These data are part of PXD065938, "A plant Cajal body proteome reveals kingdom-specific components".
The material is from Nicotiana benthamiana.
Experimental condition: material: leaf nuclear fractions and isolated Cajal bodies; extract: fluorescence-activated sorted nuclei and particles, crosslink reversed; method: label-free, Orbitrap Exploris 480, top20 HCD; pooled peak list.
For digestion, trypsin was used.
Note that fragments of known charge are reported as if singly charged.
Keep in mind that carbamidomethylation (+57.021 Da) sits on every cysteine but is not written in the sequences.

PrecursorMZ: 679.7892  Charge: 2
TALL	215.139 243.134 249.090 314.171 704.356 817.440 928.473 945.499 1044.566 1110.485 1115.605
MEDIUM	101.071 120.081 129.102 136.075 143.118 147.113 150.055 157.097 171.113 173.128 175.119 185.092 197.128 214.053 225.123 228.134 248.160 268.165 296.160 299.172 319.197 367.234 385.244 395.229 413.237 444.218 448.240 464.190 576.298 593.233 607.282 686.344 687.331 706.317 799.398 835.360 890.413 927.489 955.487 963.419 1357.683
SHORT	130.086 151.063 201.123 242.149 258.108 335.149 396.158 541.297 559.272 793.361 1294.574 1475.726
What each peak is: 175.119: y1, 335.149: y2, 464.190: y3, 593.233: y4, 706.317: y5, 835.360: y6, 963.419: y7, 1110.485: y8, 249.090: b2, 396.158: b3, 185.092: b2-CH4SO, 101.071: Imm-Q, 120.081: Imm-F
Best hit: TM(ox)FQELEECR (prob. 0.99)
Modified residues: oxidation on M2
Formula: C55H87N15O21S2
Calculated mass: 1357.5642 Da
Mass error: -0.3 ppm
Share of listed intensity explained: 18%